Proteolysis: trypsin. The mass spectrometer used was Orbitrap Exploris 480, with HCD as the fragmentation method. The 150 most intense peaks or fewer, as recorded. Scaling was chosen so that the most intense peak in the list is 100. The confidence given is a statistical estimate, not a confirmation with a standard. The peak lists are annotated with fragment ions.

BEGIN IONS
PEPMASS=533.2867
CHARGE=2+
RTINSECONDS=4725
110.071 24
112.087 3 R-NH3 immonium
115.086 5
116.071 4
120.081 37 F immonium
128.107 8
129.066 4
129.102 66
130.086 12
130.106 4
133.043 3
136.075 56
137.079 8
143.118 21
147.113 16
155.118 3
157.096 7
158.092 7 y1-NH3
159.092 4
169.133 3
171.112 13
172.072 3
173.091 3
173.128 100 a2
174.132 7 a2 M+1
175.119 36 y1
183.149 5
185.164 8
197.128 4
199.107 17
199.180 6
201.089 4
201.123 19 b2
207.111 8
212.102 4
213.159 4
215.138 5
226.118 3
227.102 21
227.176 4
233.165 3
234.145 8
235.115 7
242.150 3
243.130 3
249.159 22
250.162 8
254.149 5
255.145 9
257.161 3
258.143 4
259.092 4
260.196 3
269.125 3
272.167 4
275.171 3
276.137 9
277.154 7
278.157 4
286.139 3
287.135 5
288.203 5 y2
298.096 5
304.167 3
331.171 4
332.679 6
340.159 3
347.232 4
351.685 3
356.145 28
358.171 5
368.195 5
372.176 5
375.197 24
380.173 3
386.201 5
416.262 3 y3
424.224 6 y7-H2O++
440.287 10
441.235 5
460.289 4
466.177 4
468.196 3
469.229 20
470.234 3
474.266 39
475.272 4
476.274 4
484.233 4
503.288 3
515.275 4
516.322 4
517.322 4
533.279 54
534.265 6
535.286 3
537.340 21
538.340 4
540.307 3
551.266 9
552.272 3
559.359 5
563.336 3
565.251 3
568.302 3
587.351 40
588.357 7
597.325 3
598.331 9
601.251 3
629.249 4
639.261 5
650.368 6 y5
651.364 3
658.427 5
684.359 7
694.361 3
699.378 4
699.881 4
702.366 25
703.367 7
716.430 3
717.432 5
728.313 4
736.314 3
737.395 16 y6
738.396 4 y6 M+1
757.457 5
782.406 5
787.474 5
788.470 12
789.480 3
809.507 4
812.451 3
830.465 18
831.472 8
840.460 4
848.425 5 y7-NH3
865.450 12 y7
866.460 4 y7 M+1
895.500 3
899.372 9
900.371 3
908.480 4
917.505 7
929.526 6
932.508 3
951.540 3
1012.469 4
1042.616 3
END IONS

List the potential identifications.
SLQSSFQLR (prob. 90%); else SLQSAQYLR (prob. 5%)
More than one peptide fits the precursor and some of the fragments.
Looks chimeric with: TVPEELVKPEELSK, 3+, precursor 533.29. Ions: 147.11 -> y1 | 234.15 -> y2 | 476.27 -> y4 | 702.37 -> y6 | 830.47 -> y7 | 929.53 -> y8 | 1042.62 -> y9